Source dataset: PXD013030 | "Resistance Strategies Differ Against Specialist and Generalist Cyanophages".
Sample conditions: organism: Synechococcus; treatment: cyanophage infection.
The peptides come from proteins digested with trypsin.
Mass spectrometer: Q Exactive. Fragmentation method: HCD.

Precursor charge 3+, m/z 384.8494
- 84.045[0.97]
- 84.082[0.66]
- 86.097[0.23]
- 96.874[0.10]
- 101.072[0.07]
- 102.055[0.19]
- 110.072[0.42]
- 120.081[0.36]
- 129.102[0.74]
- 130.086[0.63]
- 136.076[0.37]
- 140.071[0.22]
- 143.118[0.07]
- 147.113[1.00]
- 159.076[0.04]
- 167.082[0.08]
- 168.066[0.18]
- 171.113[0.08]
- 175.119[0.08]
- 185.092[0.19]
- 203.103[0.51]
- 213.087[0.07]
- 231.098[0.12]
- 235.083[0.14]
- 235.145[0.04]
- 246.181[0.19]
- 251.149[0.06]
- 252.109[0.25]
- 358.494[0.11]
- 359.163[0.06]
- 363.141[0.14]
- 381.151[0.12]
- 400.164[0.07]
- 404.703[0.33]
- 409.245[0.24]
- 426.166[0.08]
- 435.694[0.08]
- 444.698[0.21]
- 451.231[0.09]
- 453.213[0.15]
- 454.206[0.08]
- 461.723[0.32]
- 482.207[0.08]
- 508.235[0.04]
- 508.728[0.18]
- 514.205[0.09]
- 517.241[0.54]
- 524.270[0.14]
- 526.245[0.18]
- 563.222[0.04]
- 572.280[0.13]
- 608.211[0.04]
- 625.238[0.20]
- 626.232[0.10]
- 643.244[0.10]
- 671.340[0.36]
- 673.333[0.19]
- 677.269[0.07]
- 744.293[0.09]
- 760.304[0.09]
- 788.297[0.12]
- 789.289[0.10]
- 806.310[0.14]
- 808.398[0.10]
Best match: TENHFDYVK (confidence 0.99)
Mods: none; Theoretical neutral mass: 1151.5247 Da; Precursor error: +1.4 ppm; Explained intensity: 71%; Cleavages seen: 8 of 8; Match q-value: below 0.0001; Residues the ladder does not order: none
Peak annotations: y1 147.11, y2 246.18, y3 409.25, y4 524.27, y5 671.34, y6 808.40, y6^2 404.70, y7^2 461.72, y8^2 526.25, b2 231.10, b6 744.29, y1-H2O 129.10, y1-NH3 130.09, y7-NH3^2 453.21, y8-H2O^2 517.24, b2-H2O 213.09, a2 203.10, internal NH 252.11, internal ENH-H2O 363.14, internal ENH 381.15, internal HFD 400.16, internal FDY 426.17, internal NHFD 514.21, internal HFDY 563.22, immonium E-H2O 84.05, immonium K-NH3 84.08, immonium E 102.06, immonium H 110.07, immonium F 120.08, immonium Y 136.08